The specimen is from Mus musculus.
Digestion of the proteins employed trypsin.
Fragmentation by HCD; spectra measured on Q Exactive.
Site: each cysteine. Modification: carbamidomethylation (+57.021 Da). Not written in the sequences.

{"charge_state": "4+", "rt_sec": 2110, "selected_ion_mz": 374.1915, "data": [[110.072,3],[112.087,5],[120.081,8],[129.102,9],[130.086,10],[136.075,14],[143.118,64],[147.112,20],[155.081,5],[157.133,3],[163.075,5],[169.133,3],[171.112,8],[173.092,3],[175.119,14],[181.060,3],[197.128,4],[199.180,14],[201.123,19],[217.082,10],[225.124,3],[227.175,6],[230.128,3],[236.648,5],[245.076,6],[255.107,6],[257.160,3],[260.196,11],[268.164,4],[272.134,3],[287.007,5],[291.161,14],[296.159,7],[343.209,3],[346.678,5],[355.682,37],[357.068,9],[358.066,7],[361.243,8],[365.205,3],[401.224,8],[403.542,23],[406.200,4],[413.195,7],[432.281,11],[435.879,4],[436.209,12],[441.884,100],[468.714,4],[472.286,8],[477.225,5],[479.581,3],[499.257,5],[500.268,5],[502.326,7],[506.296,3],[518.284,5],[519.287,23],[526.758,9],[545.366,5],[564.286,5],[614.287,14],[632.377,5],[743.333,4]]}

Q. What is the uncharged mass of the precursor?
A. Take the m/z, subtract 1.00728, multiply what remains by 4, and you get 1492.737 Da.

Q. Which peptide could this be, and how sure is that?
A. GLDRVQDEYSRR, probability 99%

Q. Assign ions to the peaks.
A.
- 175.119: y1 +R
- 291.161: y4++ +YSR
- 355.682: y5++ +E
- 413.195: y6++ +D
- 477.225: y7++ +Q
- 526.758: y8++ +V
- 403.542: y9+++ +R
- 441.884: y10+++ +D
- 479.581: y11+++ +L
- 171.112: b2 +GL
- 401.224: y3-NH3
- 564.286: y4-NH3
- 346.678: y5-H2O++
- 468.714: y7-NH3++
- 143.118: a2
- 217.082: internal DE-CO
- 245.076: internal DE
- 272.134: internal DR
- 112.087: imm. R-NH3
- 136.075: imm. Y

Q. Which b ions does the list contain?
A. b2.

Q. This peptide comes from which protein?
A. Synaptic vesicle glycoprotein 2A (Sv2a, Q9JIS5), residues 33 to 44.

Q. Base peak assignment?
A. m/z 441.884 is labelled y10+++, which refers to the last 10 residues (DRVQDEYSRR), charge 3+.